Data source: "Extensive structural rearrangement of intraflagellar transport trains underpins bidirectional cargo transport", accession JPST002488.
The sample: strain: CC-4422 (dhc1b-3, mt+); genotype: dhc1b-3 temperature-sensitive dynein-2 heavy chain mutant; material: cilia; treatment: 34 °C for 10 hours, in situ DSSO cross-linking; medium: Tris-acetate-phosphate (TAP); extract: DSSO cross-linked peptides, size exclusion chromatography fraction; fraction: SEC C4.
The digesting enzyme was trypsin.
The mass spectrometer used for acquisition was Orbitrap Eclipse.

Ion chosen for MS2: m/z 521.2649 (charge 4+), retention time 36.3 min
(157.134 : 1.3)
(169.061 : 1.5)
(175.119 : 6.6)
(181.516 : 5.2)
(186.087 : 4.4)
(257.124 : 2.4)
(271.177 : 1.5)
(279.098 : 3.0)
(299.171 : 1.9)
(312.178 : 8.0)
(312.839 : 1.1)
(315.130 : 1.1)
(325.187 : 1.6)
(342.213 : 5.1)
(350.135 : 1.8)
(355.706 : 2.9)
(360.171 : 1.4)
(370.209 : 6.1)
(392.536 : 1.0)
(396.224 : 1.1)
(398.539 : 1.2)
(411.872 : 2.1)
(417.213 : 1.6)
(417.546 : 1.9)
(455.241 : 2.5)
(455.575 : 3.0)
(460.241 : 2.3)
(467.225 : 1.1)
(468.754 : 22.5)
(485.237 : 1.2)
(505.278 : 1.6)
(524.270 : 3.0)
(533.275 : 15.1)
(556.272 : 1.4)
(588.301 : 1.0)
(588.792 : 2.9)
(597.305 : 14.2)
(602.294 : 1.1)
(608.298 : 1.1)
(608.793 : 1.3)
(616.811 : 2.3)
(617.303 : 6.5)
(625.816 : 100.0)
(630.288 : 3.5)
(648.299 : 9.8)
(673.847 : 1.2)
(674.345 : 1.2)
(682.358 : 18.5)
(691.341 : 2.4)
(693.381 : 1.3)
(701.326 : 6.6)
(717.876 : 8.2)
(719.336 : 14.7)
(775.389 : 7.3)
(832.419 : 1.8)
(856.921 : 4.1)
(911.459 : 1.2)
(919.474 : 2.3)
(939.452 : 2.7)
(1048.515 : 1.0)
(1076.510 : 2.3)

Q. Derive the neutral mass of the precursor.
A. In daltons, 2081.030, from (m/z − 1.00728) × 4.

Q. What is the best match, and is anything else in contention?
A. AGAGLYDALGQEPELREHR (almost certain, 99%)

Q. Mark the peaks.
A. y10²⁺ at 625.816 | y7²⁺ at 468.754 | y11²⁺ at 682.358 | b6 at 533.275 | b8 at 719.336 | y9²⁺ at 597.305 | b7 at 648.299 | y12²⁺ at 717.876 | y2 at 312.178 | y13²⁺ at 775.389 | b8-H2O at 701.326 | y1 at 175.119 | y10-NH3²⁺ at 617.303 | b5 at 370.209 | a5 at 342.213 | GQ internal at 186.087 | y14²⁺ at 856.921 | b7-H2O at 630.288 | y11³⁺ iso1 at 455.575 | y8-H2O²⁺ at 524.270 | YD internal at 279.098 | y9-NH3²⁺ at 588.792 | y5²⁺ at 355.706 | y11³⁺ at 455.241 | a8 at 691.341 | b4 at 257.124 | y10-H2O²⁺ at 616.811 | y7-NH3²⁺ at 460.241 | y7-NH3 at 919.474 | LGQ internal at 299.171 | y10³⁺ at 417.546 | b9 at 832.419 | YDA internal at 350.135 | a6 at 505.278 | y5-NH3 at 693.381 | y11-NH3²⁺ iso1 at 674.345 | y9³⁺ at 398.539 | y11-NH3²⁺ at 673.847 | GQE internal at 315.130 | y7³⁺ at 312.839 | y8-NH3 at 1048.515 | y9-H2O²⁺ at 588.301

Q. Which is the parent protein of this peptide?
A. Uncharacterized protein (CHLRE_17g721250v5, A0A2K3CQB1), residues 146 to 164.

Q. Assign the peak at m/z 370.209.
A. It is b5 at m/z 370.209: the first 5 residues (AGAGL), charge 1+.